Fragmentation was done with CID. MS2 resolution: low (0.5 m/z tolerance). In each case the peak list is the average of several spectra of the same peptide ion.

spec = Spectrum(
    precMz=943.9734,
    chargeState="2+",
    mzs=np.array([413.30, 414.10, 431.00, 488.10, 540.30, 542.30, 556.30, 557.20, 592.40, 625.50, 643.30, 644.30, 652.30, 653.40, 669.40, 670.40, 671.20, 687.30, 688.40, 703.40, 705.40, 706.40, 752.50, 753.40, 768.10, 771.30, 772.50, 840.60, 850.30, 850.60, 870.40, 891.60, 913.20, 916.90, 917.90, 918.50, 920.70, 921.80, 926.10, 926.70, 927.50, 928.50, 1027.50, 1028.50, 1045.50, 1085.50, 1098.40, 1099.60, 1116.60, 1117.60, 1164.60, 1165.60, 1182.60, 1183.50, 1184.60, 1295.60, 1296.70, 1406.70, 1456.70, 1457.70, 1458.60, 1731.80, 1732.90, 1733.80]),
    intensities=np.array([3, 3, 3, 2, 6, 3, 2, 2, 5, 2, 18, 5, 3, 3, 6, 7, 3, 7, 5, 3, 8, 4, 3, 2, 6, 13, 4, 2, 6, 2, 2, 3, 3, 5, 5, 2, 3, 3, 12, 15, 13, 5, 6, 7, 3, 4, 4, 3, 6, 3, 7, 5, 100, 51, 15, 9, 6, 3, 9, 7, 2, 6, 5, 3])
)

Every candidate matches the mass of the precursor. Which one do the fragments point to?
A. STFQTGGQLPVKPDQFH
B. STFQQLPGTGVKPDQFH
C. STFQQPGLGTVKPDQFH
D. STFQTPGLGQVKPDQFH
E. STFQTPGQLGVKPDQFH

It's B: STFQQLPGTGVKPDQFH. Matches (b and y ions) = 11 for A, 16 for B, 13 for C, 9 for D and 10 for E.

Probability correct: 0.99
Annotation: 643.30 (y5), 771.30 (y6), 870.40 (y7), 927.50 (y8), 1028.50 (y9), 1085.50 (y10), 1182.60 (y11), 1295.60 (y12), 592.40 (b5), 705.40 (b6), 1116.60 (b11), 1456.70 (b14), 1731.80 (b16), 414.10 (y3-NH3), 1164.60 (y11-H2O), 1406.70 (y13-NH3), 687.30 (b6-H2O), 644.30 (y5 isotope), 706.40 (b6 isotope), 928.50 (y8 isotope), 1117.60 (b11 isotope), 1183.50 (y11 isotope), 1296.70 (y12 isotope), 1457.70 (b14 isotope), 1732.90 (b16 isotope)